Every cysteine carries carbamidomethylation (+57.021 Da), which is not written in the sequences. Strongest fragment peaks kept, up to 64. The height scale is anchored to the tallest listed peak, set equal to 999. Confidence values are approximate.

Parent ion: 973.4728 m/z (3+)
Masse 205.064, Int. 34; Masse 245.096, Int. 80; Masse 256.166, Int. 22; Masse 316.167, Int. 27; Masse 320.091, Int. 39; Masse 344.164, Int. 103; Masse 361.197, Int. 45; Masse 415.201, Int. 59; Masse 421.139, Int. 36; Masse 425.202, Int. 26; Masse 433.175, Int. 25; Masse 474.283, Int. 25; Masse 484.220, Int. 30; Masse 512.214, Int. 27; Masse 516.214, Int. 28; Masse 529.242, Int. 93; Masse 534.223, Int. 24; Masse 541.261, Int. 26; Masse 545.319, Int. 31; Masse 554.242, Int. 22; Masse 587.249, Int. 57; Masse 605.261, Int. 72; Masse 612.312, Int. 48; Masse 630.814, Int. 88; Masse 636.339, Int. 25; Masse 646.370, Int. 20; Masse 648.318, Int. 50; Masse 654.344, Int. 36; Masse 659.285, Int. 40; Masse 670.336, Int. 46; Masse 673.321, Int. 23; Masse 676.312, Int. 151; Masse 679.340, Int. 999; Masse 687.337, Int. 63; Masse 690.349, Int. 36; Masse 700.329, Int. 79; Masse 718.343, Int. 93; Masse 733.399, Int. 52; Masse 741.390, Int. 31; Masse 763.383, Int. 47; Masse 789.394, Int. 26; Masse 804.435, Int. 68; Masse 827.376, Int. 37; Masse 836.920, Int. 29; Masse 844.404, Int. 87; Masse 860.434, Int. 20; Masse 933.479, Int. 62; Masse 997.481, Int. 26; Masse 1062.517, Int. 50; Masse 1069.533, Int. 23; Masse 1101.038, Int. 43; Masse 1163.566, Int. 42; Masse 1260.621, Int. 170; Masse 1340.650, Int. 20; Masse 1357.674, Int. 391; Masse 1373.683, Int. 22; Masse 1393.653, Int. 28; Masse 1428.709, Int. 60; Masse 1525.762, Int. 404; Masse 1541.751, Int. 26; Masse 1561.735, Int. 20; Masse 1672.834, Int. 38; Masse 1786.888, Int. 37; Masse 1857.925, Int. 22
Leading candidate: GM[Oxidation]DTLALPM[Oxidation]VANFPAPPTEEASTAIWR
Probability: 99%
Formula: C129H200N32O41S2; Precursor mass error: -0.8 ppm; Share of listed intensity explained: 86%; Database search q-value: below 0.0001; Protein match: Soluble lytic murein transglycosylase SdpA (sdpA, A0A0H3C7P1); Location: 279-305; Protein's organism: Caulobacter vibrioides; Neutral mass: 2917.397 Da
Ions assigned: {"205.064": "b2", "245.096": "int PM[Oxidation]", "316.167": "int FPA", "320.091": "b3", "344.164": "int PM[Oxidation]V", "361.197": "y2", "415.201": "int PM[Oxidation]VA", "421.139": "b4", "425.202": "int PPTE", "474.283": "y3", "516.214": "b5-H2O", "529.242": "int PM[Oxidation]VAN", "534.223": "b5", "541.261": "b6-CH4SO", "545.319": "y4", "554.242": "int PPTEE", "587.249": "b6-H2O", "605.261": "b6", "630.814": "y11(2+)", "646.370": "y5", "654.344": "b7-CH4SO", "670.336": "y12-H2O(2+)", "676.312": "int PM[Oxidation]VANF", "679.340": "y12(2+)", "690.349": "a7", "700.329": "b7-H2O", "718.343": "b7", "733.399": "y6", "763.383": "y14(2+)", "804.435": "y7", "836.920": "y15(2+)", "933.479": "y8", "1062.517": "y9", "1101.038": "y20(2+)", "1163.566": "y10", "1260.621": "y11", "1340.650": "y12-NH3", "1357.674": "y12", "1393.653": "b13", "1428.709": "y13", "1525.762": "y14", "1561.735": "b15", "1672.834": "y15", "1786.888": "y16", "1857.925": "y17"}

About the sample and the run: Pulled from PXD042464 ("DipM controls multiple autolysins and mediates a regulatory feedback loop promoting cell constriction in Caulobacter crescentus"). The sample was prepared from Caulobacter vibrioides. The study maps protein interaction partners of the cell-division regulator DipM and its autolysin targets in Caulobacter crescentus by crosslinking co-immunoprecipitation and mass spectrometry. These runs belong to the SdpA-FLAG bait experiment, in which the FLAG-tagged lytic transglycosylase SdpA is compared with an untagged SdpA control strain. Recorded for this sample: strain: NA1000 derivative; material: cells; extract: anti-FLAG co-immunoprecipitation after formaldehyde crosslinking. For digestion, trypsin was used. Acquired on Q Exactive Plus with HCD.